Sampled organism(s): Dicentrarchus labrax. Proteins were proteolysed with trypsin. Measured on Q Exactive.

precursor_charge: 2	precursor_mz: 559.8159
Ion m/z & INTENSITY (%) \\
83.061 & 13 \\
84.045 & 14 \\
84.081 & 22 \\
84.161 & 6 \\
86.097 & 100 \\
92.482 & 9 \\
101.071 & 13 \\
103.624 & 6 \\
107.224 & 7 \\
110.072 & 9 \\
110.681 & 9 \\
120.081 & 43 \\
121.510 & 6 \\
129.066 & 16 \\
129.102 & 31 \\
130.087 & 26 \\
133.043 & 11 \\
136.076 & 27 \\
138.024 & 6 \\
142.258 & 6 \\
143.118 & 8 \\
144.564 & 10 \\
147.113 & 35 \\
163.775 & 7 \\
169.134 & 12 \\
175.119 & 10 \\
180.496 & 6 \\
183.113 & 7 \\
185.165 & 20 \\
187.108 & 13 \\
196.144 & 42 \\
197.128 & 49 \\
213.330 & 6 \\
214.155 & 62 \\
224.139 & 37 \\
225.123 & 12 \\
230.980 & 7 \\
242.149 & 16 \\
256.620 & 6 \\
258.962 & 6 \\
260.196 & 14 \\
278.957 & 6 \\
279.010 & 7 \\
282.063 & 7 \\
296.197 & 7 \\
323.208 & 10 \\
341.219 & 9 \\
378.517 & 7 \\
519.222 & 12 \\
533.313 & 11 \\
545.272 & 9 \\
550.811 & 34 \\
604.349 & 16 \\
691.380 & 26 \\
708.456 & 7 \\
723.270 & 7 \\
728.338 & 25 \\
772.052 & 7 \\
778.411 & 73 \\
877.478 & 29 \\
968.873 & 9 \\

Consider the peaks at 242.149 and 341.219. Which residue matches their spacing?
The spacing of 99.070 matches valine (V), whose residue mass is 99.068.

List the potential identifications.
QLVSSAC[Carbamidomethyl]LIK (0.99)

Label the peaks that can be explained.
immonium Q-NH3 = 84.045 | immonium K-NH3 = 84.081 | immonium L/I = 86.097 | a(1) = 101.071 | y(1)-H2O = 129.102 | y(1)-NH3 = 130.087 | immonium C(cam) = 133.043 | y(1) = 147.113 | int VS = 187.108 | a(2) = 214.155 | b(2)-H2O = 224.139 | b(2)-NH3 = 225.123 | b(2) = 242.149 | y(2) = 260.196 | b(3)-H2O = 323.208 | b(3) = 341.219 | y(4) = 533.313 | prec-H2O(2+) = 550.811 | y(5) = 604.349 | y(6) = 691.380 | b(7)-H2O = 728.338 | y(7) = 778.411 | y(8) = 877.478

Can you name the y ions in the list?
y1, y2, y4, y5, y6, y7 and y8.